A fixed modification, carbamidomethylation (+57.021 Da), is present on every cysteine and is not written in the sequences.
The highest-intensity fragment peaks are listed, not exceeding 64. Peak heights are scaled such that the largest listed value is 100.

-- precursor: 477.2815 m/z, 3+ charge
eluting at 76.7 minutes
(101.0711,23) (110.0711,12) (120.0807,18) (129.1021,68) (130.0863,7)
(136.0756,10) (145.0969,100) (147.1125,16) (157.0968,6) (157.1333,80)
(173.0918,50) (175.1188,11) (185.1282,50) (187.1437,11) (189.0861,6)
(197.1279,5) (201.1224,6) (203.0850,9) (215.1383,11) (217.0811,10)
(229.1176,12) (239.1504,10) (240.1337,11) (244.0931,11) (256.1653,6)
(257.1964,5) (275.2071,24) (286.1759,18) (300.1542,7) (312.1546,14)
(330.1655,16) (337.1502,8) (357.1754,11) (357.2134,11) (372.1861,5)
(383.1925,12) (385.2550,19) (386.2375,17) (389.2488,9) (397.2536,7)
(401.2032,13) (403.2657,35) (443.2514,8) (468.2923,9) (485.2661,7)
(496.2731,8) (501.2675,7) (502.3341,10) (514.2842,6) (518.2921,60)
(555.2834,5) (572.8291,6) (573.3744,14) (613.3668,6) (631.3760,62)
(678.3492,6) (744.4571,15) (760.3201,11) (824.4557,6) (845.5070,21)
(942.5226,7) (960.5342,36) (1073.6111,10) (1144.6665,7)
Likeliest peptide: KVEIDDSIAAKIK
Certainty: 85%
Alternative assignments: KVEIDDSIAAIKK (5%)
Mods: none; Chemical formula: C63H112N16O21; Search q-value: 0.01
Fragment annotation for the leading candidate:
m/z 147.1125: y1
m/z 845.5070: y8
m/z 960.5342: y9
m/z 1073.6111: y10
m/z 357.2134: b3
m/z 129.1021: y1-H2O
m/z 130.0863: y1-NH3
m/z 942.5226: y9-H2O

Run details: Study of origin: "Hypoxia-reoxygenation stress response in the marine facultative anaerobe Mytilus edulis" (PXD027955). Species of origin: Mytilus edulis. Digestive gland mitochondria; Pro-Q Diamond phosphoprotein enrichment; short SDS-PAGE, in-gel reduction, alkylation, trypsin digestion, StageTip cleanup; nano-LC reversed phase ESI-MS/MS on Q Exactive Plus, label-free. Conditions of this sample: material: digestive gland mitochondria; extract: phosphoprotein enrichment; treatment: normoxic control. Proteins were digested with trypsin.